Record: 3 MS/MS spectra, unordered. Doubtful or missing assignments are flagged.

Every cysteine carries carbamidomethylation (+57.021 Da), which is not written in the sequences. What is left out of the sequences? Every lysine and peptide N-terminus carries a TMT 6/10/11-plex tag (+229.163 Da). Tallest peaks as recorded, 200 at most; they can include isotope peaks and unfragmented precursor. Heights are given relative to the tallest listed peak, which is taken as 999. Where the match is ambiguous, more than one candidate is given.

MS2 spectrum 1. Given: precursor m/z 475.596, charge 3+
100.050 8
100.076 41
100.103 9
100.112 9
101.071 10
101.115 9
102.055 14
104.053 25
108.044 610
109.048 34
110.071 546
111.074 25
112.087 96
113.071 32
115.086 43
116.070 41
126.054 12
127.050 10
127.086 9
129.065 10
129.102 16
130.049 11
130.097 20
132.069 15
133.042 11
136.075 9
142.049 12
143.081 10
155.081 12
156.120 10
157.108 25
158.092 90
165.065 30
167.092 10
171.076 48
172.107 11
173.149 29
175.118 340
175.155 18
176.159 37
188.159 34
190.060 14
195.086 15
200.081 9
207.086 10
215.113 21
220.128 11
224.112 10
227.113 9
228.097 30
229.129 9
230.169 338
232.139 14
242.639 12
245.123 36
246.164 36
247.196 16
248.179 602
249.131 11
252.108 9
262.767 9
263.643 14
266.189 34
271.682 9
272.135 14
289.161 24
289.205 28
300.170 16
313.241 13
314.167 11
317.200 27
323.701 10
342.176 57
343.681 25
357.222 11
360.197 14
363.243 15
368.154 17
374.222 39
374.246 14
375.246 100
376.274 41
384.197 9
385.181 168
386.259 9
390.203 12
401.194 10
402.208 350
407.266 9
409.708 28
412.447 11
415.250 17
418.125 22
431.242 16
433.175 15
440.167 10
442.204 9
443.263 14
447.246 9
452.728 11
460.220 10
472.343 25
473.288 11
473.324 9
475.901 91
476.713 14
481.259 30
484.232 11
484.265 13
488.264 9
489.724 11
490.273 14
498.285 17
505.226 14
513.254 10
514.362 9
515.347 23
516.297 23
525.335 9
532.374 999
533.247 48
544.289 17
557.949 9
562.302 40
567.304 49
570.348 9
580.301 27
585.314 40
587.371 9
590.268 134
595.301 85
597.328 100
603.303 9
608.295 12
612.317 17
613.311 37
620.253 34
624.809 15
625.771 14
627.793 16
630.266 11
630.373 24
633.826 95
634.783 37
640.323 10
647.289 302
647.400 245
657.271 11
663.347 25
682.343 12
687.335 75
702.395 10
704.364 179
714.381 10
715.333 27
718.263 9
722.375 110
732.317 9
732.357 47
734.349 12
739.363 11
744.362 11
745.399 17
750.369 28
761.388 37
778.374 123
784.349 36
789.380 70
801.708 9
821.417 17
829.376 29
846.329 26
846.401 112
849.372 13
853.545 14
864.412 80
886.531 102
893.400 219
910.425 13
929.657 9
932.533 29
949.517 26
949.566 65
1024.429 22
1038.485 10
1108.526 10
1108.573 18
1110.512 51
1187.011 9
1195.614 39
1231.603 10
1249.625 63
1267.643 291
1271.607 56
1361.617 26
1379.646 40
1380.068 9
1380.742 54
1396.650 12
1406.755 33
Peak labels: 175.118 (y1 +R); 532.374 (y2 +K); 647.400 (y3 +D); 1108.573 (y8); 317.200 (b1 +S); 374.222 (b2 +G); 562.302 (b4 +ST); 663.347 (b5 +T); 778.374 (b6 +D); 893.400 (b7 +D); 157.108 (y1-H2O); 158.092 (y1-NH3); 514.362 (y2-H2O); 515.347 (y2-NH3); 630.373 (y3-NH3); 745.399 (y4-NH3); 544.289 (b4-H2O); 289.205 (a1); 112.087 (R-NH3 immonium); 230.169 (whole tag)
Top candidate: SGSTTDDKR
Chance of being right: 0.95
Modified residues: only the fixed ones
Chemical formula: C52[13C]8H103N15[15N]2O22
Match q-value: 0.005

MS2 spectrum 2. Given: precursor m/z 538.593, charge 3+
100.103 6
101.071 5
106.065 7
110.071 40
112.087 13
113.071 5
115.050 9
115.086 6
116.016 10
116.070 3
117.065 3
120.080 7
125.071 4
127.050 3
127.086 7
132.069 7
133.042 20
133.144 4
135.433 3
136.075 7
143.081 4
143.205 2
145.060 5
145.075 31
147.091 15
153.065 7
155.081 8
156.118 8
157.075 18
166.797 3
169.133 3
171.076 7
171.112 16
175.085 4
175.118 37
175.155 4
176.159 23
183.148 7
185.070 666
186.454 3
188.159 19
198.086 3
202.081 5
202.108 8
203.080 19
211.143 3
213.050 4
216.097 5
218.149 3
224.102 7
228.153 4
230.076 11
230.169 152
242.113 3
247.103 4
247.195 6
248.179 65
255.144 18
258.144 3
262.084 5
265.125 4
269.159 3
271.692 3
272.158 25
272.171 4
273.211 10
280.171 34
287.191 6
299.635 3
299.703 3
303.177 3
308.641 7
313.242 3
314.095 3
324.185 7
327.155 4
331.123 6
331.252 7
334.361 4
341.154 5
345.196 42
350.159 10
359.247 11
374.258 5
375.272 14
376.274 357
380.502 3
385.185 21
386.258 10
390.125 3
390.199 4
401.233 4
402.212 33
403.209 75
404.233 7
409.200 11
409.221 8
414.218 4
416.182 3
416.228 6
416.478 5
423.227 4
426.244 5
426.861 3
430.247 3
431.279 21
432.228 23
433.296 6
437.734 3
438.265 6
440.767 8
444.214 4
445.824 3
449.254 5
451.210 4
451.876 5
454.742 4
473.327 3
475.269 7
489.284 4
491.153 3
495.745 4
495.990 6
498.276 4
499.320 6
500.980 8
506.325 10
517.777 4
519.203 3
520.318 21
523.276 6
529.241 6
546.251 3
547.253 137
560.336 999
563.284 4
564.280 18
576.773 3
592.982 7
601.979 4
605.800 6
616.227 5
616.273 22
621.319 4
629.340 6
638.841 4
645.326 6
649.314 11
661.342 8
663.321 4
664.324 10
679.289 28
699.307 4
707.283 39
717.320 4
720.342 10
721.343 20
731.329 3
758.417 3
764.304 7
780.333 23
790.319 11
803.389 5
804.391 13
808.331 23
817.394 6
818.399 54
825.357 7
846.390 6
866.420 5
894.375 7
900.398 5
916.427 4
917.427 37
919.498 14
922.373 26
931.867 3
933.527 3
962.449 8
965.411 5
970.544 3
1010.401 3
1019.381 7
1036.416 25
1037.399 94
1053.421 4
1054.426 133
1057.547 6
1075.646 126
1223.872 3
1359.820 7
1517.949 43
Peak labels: -
Top candidate: unknown

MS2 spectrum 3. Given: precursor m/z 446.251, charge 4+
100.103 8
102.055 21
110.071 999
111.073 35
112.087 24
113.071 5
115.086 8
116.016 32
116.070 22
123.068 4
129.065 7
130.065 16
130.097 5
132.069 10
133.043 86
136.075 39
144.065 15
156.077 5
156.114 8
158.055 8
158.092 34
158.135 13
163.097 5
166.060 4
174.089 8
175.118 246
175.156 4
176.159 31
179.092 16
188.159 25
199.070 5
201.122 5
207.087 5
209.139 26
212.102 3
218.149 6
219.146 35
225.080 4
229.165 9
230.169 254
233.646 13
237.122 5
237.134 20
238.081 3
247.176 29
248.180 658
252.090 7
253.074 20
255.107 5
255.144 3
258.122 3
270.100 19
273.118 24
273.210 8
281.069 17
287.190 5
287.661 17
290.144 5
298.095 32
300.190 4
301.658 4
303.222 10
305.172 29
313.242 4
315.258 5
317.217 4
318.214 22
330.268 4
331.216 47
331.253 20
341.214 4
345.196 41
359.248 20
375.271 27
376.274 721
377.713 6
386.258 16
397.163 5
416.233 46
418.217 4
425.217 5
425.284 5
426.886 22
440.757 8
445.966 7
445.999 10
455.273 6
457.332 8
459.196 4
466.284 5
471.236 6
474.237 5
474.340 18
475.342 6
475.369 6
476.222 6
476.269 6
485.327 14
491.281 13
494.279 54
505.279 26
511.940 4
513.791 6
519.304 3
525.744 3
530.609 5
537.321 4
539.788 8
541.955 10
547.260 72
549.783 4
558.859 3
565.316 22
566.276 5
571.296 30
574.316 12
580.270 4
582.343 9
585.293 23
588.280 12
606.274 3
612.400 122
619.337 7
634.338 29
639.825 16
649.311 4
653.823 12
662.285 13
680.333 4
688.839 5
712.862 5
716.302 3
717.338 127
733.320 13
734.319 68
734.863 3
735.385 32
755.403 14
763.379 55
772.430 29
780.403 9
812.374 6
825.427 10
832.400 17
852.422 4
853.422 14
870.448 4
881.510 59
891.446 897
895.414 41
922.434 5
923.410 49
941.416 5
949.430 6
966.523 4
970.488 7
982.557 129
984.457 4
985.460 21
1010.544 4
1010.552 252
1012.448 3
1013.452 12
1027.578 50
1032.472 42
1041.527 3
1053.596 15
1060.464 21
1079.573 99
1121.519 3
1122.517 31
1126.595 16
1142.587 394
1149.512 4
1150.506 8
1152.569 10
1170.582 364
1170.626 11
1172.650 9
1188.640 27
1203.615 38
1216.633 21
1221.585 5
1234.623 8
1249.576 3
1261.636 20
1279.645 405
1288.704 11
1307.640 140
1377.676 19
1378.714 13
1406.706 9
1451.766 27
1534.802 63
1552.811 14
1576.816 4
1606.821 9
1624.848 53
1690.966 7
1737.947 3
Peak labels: -
Top candidate: unassigned

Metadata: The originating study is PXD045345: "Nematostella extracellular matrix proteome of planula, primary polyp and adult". The sample analysed here came from Nematostella vectensis. Proteins were digested with trypsin. Instrument for these spectra: Q Exactive.